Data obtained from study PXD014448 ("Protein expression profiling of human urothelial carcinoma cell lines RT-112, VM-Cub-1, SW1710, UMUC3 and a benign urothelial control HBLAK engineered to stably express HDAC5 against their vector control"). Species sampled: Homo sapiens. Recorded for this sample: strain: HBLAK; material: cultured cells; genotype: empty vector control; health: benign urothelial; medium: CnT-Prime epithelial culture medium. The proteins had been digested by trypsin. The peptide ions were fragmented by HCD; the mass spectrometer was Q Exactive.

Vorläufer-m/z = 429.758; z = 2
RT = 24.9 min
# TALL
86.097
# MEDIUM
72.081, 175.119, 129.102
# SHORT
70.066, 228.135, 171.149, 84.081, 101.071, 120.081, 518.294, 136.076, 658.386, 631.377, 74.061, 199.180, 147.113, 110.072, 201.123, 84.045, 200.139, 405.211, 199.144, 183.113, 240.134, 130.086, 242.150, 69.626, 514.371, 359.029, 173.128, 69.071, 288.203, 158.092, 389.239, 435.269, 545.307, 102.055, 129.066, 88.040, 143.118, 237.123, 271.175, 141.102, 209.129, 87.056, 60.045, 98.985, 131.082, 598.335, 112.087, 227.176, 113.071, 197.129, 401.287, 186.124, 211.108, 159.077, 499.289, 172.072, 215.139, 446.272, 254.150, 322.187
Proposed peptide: GGILITER
Conf.: tentative, 40%
Other contenders: GAVITQ(deam)IR, speculative, 15%; something else, tentative, 45%
The evidence is split between these peptides.
Neutral mass: 857.501 Da
Peak assignments (best match): 86.097 [imm. L/I]; 175.119 [y1]; 228.135 [b3]; 518.294 [y4]; 631.377 [y5]; 74.061 [imm. T]; 199.180 [int(IL-CO)]; 84.045 [imm. E-H2O]; 200.139 [a3]; 405.211 [y3]; 158.092 [y1-NH3]; 102.055 [imm. E]; 87.056 [a2]; 112.087 [imm. R-NH3]; 227.176 [int(IL)]; 197.129 [int(IT-H2O)]; 215.139 [int(IT)]